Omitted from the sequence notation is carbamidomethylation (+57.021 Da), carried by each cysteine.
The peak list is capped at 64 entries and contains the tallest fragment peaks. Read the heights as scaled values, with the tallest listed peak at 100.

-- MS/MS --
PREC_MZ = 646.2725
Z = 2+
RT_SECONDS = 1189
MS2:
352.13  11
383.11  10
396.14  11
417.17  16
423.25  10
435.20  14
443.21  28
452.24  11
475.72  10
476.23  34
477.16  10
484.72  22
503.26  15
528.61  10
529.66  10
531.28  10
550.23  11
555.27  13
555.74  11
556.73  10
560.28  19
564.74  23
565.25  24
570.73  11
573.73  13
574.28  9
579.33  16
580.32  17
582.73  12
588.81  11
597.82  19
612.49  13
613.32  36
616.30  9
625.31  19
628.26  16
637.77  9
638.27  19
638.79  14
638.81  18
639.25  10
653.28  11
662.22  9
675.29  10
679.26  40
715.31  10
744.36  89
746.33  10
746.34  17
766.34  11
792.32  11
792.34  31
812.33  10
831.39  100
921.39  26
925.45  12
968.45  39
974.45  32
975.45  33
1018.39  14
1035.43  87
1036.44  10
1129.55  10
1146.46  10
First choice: YCHSMGIMHR, probability 0.99
Chemical formula: C53H82N18O14S3
Theoretical neutral mass: 1290.5420 Da
Precursor error: -8.9 ppm
Cleavages seen: 6 of 9
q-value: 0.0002
Neutral mass: 1290.530 Da
Identified fragments:
- 443.21: y3
- 475.72: y8-18^2
- 484.72: y8^2
- 555.74: y9-18^2
- 564.74: y9^2
- 565.25: y9^2 M+1
- 613.32: y5
- 744.36: y6
- 831.39: y7
- 968.45: y8

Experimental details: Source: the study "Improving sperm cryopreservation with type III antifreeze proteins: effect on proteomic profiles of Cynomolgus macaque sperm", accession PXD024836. Conditions of this sample: organism: Macaca fascicularis; material: sperm. Proteins were digested with trypsin. Measured on timsTOF Pro.